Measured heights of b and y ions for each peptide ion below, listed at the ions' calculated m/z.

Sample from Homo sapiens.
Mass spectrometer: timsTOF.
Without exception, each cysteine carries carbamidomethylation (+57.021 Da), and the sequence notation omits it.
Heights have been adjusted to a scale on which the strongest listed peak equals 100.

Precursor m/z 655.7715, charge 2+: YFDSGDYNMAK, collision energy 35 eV
311.139 26 b2
349.190 25 y3
426.166 38 b3
463.233 32 y4
513.198 14 b4
626.297 33 y5
685.246 8 b6
741.324 14 y6
798.345 33 y7
848.310 10 b7
885.377 100 y8
962.353 10 b8
1000.404 92 y9
1093.393 10 b9
1147.472 23 y10

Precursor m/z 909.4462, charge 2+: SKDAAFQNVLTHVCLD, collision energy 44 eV
216.134 53 b2
402.198 58 b4
407.159 25 y3
473.235 54 b5
506.228 49 y4
620.304 23 b6
643.287 73 y5
744.334 52 y6
748.362 57 b7
857.419 42 y7
961.474 69 b9
1070.530 54 y9
1175.605 49 b11
1198.589 58 y10
1345.657 100 y11
1487.731 39 y13

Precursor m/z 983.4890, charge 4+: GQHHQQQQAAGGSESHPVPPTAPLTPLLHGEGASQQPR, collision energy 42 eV
533.755 70 y10++
615.321 44 y5
695.365 57 y13++
716.322 69 b6
743.379 50 y7
834.865 31 b16++
932.925 100 b18++
985.526 81 y19++
1043.477 21 b9
1221.089 27 b24++
1271.613 19 b25++

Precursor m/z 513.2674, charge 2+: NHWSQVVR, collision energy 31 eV
501.314 13 y4
588.346 82 y5
653.279 49 b5
752.347 38 b6
774.426 100 y6
911.485 67 y7

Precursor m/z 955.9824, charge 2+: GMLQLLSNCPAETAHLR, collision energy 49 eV
302.153 63 b3
430.212 57 b4
496.299 100 y4
543.296 43 b5
597.347 56 y5
656.380 45 b6
894.479 43 y8
1054.510 34 y9
1168.553 7 y10

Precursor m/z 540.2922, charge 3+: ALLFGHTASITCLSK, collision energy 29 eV
234.145 55 y2
587.798 77 y11++
608.307 63 y5
661.332 100 y12++
717.874 69 y13++
721.391 38 y6
774.416 53 y14++
808.423 73 y7
811.446 44 b8
879.460 44 y8
980.508 34 y9

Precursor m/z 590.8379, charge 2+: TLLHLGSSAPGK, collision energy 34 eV
301.187 100 y3
328.223 25 b3
372.224 75 y4
459.256 57 y5
465.282 32 b4
546.288 44 y6
578.366 37 b5
603.310 47 y7
635.388 32 b6
716.394 84 y8
722.420 51 b7
809.452 42 b8
853.453 26 y9
880.489 22 b9
966.537 29 y10
1034.563 25 b11

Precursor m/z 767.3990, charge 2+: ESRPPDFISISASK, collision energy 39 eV
373.183 91 b3
592.330 64 y6
682.315 71 b6
852.483 100 y8
942.468 32 b8
1064.562 36 y10
1300.653 49 b12

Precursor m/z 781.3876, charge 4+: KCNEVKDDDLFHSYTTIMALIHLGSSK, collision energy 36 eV
314.674 59 y6++
321.177 66 y3
437.708 54 b7++
491.282 41 y5
628.341 44 y6
741.425 32 y7
811.435 39 y15++
854.509 26 y8
879.964 27 y16++
925.547 21 y9
926.912 77 b15++
1056.587 18 y10
1099.498 46 b18++
1135.017 100 b19++
1217.547 34 b10

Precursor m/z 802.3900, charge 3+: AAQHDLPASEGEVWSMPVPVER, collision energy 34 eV
348.706 57 y6++
414.226 27 y7++
457.742 38 y8++
500.283 55 y4
510.741 32 b10++
523.226 25 b5
539.252 46 b11++
550.781 39 y9++
600.316 23 y10++
603.773 43 b12++
636.310 26 b6
653.307 27 b13++
696.404 100 y6
746.347 54 b14++
789.863 39 b15++
801.385 54 y14++
804.400 35 b8
827.444 23 y7
855.383 14 b16++
891.432 32 b9
914.476 32 y8
1020.474 22 b10
1100.556 29 y9
1199.624 16 y10
1206.539 21 b12
1305.607 44 b13

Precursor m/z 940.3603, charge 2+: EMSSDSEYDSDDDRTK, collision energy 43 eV
404.262 19 y3
519.289 100 y4
550.181 72 b5
634.315 67 y5
749.342 54 y6
766.256 18 b7
836.374 86 y7
929.319 54 b8
951.401 9 y8
1330.539 54 y11
1532.598 38 y13

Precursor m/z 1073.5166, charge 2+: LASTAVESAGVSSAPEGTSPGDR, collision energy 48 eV
444.220 69 y4
444.245 70 b5
531.252 57 y5
543.314 91 b6
632.300 87 y6
672.356 93 b7
759.388 49 b8
818.364 10 y8
830.425 55 b9
887.447 53 b10
915.417 94 y9
986.454 55 y10
986.515 30 b11
1073.486 77 y11
1073.547 100 b12
1160.518 10 y12
1231.616 63 b14
1259.586 70 y13
1316.608 54 y14
1474.677 60 y16